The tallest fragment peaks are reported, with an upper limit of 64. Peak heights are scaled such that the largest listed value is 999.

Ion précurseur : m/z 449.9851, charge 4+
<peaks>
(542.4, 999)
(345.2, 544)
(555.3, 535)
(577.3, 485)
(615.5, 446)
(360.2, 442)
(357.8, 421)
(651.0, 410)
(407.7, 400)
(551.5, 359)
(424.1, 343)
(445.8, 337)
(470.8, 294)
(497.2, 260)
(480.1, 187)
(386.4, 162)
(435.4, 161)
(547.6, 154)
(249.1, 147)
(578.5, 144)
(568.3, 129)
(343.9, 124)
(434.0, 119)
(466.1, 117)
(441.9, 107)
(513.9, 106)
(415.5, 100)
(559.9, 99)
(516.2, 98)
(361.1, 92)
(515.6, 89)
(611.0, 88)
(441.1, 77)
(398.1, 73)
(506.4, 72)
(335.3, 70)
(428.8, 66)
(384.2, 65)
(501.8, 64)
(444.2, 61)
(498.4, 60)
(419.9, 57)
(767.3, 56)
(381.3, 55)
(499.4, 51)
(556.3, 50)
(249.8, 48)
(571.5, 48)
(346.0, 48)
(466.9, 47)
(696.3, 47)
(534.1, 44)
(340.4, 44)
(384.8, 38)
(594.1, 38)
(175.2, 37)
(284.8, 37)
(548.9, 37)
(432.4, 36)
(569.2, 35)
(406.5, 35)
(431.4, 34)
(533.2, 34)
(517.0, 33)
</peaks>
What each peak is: {"y1": 175.2, "y4^2": 249.1, "b4^2": 357.8, "y3": 360.2, "y3+i": 361.1, "y7^2": 384.2, "b5^2": 386.4, "y11^3": 407.7, "y8^2": 434.0, "p-18^4": 445.8, "b11^3 or y4-17": 480.1, "y4": 497.2, "y4+i": 498.4, "b2": 506.4, "y9^2": 513.9, "b7^2": 516.2, "y10^2": 542.4, "b8^2": 551.5, "y5": 568.3, "y5+i": 569.2, "b3": 577.3, "b3+i": 578.5, "y11^2": 611.0, "b9^2": 615.5, "b10^2": 651.0, "y7": 767.3}
Putative IDs: {"(tmt)-YLAHGC(cam)VAQAHGQR": "99%"}
Molecular formula: C74[13C]4H122N25[15N]O21S; Monoisotopic mass: 1795.9103 Da; Error: +0.5 ppm; Intensity explained: 61%; Bonds covered: 11 of 13; Organism: Mus musculus; Order taken from the database: Y1-L2, G12-Q13

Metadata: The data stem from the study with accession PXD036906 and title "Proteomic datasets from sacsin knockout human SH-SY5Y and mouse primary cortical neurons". Organism(s): Mus musculus. Digestion of the proteins employed trypsin. The fragments were produced by CID. MS2 resolution: low (0.5 m/z tolerance).